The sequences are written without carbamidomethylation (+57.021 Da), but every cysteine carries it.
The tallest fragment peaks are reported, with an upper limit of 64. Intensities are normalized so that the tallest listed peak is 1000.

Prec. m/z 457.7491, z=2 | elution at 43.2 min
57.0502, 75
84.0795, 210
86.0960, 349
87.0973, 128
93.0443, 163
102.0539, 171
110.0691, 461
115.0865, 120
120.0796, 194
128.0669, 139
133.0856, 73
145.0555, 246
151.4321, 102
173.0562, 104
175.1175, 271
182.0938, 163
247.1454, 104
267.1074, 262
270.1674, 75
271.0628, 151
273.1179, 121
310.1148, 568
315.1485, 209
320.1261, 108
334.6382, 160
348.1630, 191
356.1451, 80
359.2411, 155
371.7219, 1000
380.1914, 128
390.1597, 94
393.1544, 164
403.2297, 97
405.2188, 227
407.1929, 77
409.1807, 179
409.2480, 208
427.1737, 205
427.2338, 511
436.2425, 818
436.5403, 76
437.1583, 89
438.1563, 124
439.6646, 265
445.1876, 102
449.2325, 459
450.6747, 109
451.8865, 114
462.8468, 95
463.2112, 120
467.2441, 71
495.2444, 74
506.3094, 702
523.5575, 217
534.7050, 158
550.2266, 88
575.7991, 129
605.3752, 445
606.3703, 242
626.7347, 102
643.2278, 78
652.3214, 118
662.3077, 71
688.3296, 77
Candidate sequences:
1) [+43.0058]-EHVFLAR	90%
Elemental formula: C41H63N13O11 | Theoretical neutral mass: 913.4770 Da | Precursor error: +7.3 ppm | Intensity explained: 39% | Protein match: Elongation factor 1-alpha (tef1A, I3R1H3) | Protein positions: 127-133 | Protein's organism: Haloferax mediterranei | Precursor neutral mass: 913.484 Da
Annotation:
175.1175	y1
359.2411	y3
506.3094	y4
605.3752	y5
371.7219	y6^2+
173.0562	b1
310.1148	b2
409.1807	b3
449.2325	precursor-NH3^2+
86.0960	Imm-L/I
102.0539	Imm-E
110.0691	Imm-H
120.0796	Imm-F

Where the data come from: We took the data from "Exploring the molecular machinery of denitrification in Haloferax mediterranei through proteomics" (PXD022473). Species sampled: Haloferax mediterranei ATCC 33500. The sample: strain: R-4 (ATCC 33500); material: membrane fraction (detergent micelles); genotype: wild type; treatment: anaerobic with 50 mM nitrate (denitrifying); time: 6 days anaerobic incubation; medium: 20% salt water with 0.5% yeast extract; extract: Triton X-100 solubilised membrane proteins; method: reversed-phase peptide LC, positive ESI QTOF, Auto MS/MS. The proteins underwent trypsin digestion. Fragmentation type: CID.